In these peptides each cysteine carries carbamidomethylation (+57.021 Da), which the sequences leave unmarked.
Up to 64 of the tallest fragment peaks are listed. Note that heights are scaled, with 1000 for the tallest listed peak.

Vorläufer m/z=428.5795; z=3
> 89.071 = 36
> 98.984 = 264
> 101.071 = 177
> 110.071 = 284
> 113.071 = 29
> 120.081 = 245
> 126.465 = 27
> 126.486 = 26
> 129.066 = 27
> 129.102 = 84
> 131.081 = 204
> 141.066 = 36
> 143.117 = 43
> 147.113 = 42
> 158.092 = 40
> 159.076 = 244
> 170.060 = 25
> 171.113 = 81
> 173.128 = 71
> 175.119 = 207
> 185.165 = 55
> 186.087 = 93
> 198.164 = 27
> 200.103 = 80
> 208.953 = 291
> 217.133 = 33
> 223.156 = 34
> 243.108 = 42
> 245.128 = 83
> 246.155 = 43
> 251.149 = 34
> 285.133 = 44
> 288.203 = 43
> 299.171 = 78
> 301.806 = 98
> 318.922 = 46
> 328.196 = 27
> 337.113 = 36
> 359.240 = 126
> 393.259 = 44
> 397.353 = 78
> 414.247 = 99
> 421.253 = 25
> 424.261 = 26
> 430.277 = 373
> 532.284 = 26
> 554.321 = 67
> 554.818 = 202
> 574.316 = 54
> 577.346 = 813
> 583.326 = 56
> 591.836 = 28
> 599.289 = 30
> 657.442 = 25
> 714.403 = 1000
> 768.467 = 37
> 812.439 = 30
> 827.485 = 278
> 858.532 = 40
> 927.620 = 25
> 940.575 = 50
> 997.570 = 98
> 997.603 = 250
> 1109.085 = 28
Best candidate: TGQGLLHFAALR, 99%
Mods: none | Mass error: +1.6 ppm | Explained intensity: 72% | Cleavages seen: 11 of 11 | From protein: DNA mismatch repair protein HSM3 N-terminal domain-containing protein (SMACR_09050, A0A8S8ZKG2) | Protein positions: 336-347
Peak identities:
101.071	immonium Q
110.071	immonium H
120.081	immonium F
131.081	a2
141.066	b2-H2O
143.117	internal GL-CO
158.092	y1-NH3
159.076	b2
171.113	internal GL
175.119	y1
186.087	internal GQ
223.156	internal LH-CO
243.108	internal GQG
251.149	internal LH
285.133	internal HF
288.203	y2
299.171	internal QGL
359.240	y3
414.247	y7 2+
421.253	internal GLLH
430.277	y4
554.818	y10-NH3 2+
577.346	y5
583.326	y11-NH3 2+
591.836	y11 2+
714.403	y6
827.485	y7
940.575	y8
997.603	y9

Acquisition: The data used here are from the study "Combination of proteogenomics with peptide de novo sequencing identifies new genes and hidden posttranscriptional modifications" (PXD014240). Organism of origin: Sordaria macrospora. Experimental condition: strain: R19027 (wild type); genotype: wild type; genome: PRJNA391581; material: mycelium; time: 7 days; medium: BMM liquid medium; method: trypsin digestion, pH 8. Proteolysis was carried out with trypsin.